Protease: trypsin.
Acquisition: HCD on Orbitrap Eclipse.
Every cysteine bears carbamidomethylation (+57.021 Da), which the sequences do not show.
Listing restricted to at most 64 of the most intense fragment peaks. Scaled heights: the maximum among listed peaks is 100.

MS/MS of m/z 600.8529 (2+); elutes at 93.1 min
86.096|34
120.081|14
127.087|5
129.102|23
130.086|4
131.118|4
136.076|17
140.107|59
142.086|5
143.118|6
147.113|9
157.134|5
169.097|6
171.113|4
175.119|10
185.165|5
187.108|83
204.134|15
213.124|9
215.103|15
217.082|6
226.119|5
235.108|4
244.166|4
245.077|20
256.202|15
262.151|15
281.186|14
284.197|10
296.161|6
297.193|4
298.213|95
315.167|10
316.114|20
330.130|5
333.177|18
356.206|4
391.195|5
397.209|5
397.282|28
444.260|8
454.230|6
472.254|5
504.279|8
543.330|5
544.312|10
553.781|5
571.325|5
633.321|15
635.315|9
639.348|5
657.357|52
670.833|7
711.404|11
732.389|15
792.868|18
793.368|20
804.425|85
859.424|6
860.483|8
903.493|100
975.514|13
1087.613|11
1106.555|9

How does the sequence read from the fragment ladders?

The neutral mass of the precursor (m/z 600.8529, 2+) is 1199.691 Da.

We read the y series from the C-terminus, starting from water plus a proton (19.018):
y1 147.113: +128.095 = K
y2 204.134: +57.021 = G
y3 333.177: +129.043 = E
y(n) 657.357: +324.180 = residues not identified by this step
y(n) 804.425: +147.068 = F
y(n) 903.493: +99.068 = V
y(n) 1087.613: +184.120 = a gap that fits A + L/I (order open)
From the final y ion to the full peptide (MH+): 113.09 = L/I

b ions in order from the N-terminus, measured from a proton (1.007):
b(n) 298.213: +297.206 = residues not identified by this step
b(n) 397.282: +99.069 = V

What the steps support is L<gap 184.120>VF<gap 324.180>EGK; they leave the rest open. L = Leu or Ile.

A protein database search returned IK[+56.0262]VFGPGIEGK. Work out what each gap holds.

K[+56.0262] accounts for the 184.120 gap (calc. 184.121).
GPGI accounts for the 324.180 gap (calc. 324.180).
Total: 1199.691 Da calculated, 1199.691 Da from the precursor.

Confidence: fairly high, 90%
Annotated peaks:
y1 147.113
y2 204.134
y3 333.177
y7 657.357
y8 804.425
y9 903.493
y10 1087.613
y10++ 544.312
b2 298.213
b3 397.282
y1-H2O 129.102
y1-NH3 130.086
y2-NH3 187.108
y3-H2O 315.167
y7-H2O 639.348
b2-NH3 281.186
internal GI-CO 143.118
internal GI 171.113
internal K[+56.0262]V-CO 256.202
internal K[+56.0262]V 284.197
internal PGIE 397.209
internal PGIEG 454.230
Imm-L/I 86.096
Imm-F 120.081